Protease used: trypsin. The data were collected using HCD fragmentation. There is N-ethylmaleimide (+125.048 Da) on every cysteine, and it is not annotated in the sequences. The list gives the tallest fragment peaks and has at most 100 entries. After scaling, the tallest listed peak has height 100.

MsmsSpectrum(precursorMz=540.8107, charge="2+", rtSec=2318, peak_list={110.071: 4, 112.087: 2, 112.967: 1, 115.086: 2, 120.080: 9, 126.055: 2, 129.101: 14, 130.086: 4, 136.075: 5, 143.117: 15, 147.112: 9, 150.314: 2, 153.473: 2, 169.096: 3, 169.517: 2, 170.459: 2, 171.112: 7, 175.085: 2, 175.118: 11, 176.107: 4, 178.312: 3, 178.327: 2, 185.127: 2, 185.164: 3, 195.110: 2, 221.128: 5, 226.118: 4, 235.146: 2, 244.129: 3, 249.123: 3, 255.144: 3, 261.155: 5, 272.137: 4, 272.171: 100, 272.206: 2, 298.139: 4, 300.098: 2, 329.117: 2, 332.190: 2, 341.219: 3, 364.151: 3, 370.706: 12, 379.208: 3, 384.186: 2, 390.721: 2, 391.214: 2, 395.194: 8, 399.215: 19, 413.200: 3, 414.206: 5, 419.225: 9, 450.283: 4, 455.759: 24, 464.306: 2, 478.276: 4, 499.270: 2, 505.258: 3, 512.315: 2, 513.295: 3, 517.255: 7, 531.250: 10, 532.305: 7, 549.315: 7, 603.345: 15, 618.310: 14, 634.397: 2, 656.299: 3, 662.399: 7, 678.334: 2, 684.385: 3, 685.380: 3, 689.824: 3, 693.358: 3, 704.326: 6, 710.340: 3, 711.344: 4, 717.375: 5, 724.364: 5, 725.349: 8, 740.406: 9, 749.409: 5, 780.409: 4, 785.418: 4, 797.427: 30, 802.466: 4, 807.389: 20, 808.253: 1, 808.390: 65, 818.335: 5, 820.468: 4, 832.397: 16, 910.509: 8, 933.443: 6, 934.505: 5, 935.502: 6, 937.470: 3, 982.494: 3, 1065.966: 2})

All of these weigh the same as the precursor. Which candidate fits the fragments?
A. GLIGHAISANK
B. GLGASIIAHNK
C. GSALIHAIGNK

A
Compare the matched b and y ions: 19 for A, 7 for B and 4 for C.

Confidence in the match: 0.99
Fragment assignments: {"y1 +K": 147.112, "y2 +N": 261.155, "y3 +A": 332.190, "y4 +S": 419.225, "y5 +I": 532.305, "y6 +A": 603.345, "y7 +H": 740.406, "y7++": 370.706, "y8 +G": 797.427, "y8++": 399.215, "y9 +I": 910.509, "y9++": 455.759, "b2 +GL": 171.112, "b4 +IG": 341.219, "b5 +H": 478.276, "b6 +A": 549.315, "b7 +I": 662.399, "b9 +SA": 820.468, "b10 +N": 934.505, "y1-H2O": 129.101, "y1-NH3": 130.086, "y2-NH3": 244.129, "a2": 143.117, "a5": 450.283, "int(IGHA)": 379.208, "H immonium": 110.071, "b10 isotope": 935.502}